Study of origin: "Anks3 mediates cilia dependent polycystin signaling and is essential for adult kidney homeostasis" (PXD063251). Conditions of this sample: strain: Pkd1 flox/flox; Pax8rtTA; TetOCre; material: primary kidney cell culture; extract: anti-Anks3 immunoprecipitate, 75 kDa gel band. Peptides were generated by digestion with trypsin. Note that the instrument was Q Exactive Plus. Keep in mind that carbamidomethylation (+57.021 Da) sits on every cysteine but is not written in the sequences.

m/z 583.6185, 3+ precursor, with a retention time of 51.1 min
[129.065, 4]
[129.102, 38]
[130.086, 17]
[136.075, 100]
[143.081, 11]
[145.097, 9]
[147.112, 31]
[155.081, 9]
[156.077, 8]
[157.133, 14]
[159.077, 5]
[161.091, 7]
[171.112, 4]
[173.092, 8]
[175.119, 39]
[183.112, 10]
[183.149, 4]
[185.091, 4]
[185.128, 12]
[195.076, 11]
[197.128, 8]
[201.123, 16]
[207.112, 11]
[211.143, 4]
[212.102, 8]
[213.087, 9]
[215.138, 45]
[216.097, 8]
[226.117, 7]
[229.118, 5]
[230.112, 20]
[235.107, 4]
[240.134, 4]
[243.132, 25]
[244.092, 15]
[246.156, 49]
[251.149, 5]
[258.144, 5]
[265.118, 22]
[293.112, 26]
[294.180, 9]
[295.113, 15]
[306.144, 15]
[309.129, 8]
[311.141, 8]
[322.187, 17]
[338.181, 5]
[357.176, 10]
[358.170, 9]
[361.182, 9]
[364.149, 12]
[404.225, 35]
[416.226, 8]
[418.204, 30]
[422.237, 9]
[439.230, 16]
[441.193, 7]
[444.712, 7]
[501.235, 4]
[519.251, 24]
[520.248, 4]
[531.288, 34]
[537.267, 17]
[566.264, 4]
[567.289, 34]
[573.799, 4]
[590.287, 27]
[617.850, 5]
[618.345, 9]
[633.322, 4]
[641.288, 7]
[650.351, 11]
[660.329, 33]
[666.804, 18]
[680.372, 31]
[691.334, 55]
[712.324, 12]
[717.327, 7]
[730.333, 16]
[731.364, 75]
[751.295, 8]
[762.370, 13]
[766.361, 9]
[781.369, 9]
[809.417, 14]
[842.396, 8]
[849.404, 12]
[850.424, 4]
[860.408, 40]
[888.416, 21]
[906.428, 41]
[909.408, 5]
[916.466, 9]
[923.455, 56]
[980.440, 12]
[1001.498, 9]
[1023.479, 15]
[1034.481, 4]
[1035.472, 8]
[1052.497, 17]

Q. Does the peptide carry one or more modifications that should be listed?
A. No modification to report.

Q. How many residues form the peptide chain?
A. Residues: 17.

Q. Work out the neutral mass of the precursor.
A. By the relation M = (m/z − 1.00728) × 3, M is 1747.834 Da.

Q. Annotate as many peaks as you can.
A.
175.119 → y1
212.102 → b2-H2O
213.087 → b2-NH3
216.097 → internal GSA
230.112 → b2
240.134 → internal LGS-H2O
258.144 → internal LGS
358.170 → b3
404.225 → y3
444.712 → y9-H2O++
501.235 → y4-H2O
519.251 → y4
537.267 → y11-NH3++
590.287 → y5
641.288 → b6-H2O
691.334 → y6
712.324 → b7-H2O
730.333 → b7
762.370 → y7
849.404 → y8
888.416 → y9-H2O
906.428 → y9
1001.498 → y10-H2O

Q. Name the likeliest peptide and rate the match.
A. {"TQQAETALGSATADTQR": "99%"}
Probable co-eluting peptide: AAYEAELGDAR, charge 2, m/z 583.28; its peaks: b2 143.081, y2 246.156, b3 306.144, y3 361.182, y4 418.204, y5 531.288, y6 660.329, y7 731.364, y8 860.408